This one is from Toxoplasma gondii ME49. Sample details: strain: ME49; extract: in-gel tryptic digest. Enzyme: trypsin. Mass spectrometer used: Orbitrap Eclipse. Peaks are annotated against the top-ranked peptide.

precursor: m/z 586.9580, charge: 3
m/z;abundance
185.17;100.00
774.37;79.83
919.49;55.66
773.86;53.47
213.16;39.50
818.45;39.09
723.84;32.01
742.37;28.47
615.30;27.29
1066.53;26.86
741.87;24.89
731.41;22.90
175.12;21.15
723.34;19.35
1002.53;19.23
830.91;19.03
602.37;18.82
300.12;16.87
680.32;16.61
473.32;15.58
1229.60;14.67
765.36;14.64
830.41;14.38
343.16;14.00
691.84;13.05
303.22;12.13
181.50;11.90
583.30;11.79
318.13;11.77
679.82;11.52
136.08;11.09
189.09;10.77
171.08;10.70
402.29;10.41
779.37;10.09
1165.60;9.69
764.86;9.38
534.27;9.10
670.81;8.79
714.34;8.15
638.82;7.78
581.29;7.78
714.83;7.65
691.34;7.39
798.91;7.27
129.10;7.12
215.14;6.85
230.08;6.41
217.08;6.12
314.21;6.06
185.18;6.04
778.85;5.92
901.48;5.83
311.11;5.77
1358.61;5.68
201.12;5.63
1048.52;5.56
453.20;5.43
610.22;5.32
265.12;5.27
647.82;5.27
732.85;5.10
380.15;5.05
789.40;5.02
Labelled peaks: 175.12 -> y1 | 303.22 -> y2 | 402.29 -> y3 | 473.32 -> y4 | 602.37 -> y5 | 731.41 -> y6 | 818.45 -> y7 | 919.49 -> y8 | 1066.53 -> y9 | 1229.60 -> y10 | 615.30 -> y10^2 | 1358.61 -> y11 | 679.82 -> y11^2 | 723.34 -> y12^2 | 773.86 -> y13^2 | 830.41 -> y14^2 | 213.16 -> b2 | 314.21 -> b3 | 901.48 -> y8-H2O | 1002.53 -> y9-CH4SO | 1048.52 -> y9-H2O | 583.30 -> y10-CH4SO^2 | 670.81 -> y11-H2O^2 | 691.34 -> y12-CH4SO^2 | 714.34 -> y12-H2O^2 | 714.83 -> y12-NH3^2 | 741.87 -> y13-CH4SO^2 | 764.86 -> y13-H2O^2 | 765.36 -> y13-NH3^2 | 185.17 -> a2 | 581.29 -> precursor-NH3^3 | 171.08 -> internal TS-H2O | 189.09 -> internal TS | 215.14 -> internal LT | 217.08 -> internal SE | 300.12 -> internal TSE-H2O | 311.11 -> internal YM(+15.99) | 318.13 -> internal TSE | 380.15 -> internal SEY | 136.08 -> Imm-Y | 680.32 -> y11^2+i | 723.84 -> y12^2+i | 742.37 -> y13-CH4SO^2+i | 774.37 -> y13^2+i | 830.91 -> y14^2+i
Leading candidate: VLTSEYM(+15.99)TSEEAVKR
Reliability: 0.99
Alternative assignments: none
Modifications: oxidation on M7
Calculated mass: 1757.8506 Da
Backbone bonds with an ion: 14 of 14
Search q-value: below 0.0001
Neutral mass: 1757.852 Da